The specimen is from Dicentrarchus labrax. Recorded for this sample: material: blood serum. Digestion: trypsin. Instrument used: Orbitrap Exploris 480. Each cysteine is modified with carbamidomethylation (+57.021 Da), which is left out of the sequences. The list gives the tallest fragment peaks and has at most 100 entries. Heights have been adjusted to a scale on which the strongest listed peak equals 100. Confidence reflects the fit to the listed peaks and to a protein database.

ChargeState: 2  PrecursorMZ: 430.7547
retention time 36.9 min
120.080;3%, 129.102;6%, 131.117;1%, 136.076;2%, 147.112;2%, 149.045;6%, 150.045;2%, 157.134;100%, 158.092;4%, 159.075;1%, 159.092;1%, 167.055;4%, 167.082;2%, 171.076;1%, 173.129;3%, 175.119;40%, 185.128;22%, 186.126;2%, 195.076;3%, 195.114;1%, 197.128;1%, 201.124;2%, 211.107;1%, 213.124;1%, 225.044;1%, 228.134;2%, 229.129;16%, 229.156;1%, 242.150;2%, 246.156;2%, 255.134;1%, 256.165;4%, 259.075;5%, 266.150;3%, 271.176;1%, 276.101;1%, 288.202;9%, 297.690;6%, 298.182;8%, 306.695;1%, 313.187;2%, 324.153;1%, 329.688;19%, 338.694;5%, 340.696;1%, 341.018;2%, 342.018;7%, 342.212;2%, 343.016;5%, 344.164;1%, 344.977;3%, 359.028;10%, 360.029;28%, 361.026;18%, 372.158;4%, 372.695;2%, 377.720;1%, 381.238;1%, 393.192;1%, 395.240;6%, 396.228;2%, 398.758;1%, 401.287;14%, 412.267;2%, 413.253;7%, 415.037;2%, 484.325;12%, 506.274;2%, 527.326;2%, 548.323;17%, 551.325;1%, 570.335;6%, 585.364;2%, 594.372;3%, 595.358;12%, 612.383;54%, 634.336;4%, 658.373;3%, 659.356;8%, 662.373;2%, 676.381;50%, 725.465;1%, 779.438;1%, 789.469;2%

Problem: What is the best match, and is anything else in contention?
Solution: AIQM[Oxidation]LLR
Posterior probability: 0.99
Also possible: none close

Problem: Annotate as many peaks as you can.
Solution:
a2 157.134
y1-NH3 158.092
y1 175.119
b2 185.128
IQ internal 242.150
y4-NH3++ 266.150
y2-NH3 271.176
QM[Oxidation] internal 276.101
y2 288.202
y5-CH4SO++ 306.695
b3 313.187
y5++ 338.694
y6++ 395.240
precursor-CH4SO++ 398.758
y3 401.287
y4-CH4SO 484.325
y4 548.323
y5-CH4SO 612.383
y5-NH3 659.356
y5 676.381
y6-CH4SO 725.465
y6 789.469

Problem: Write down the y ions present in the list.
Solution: y1, y2, y3, y4, y5 and y6.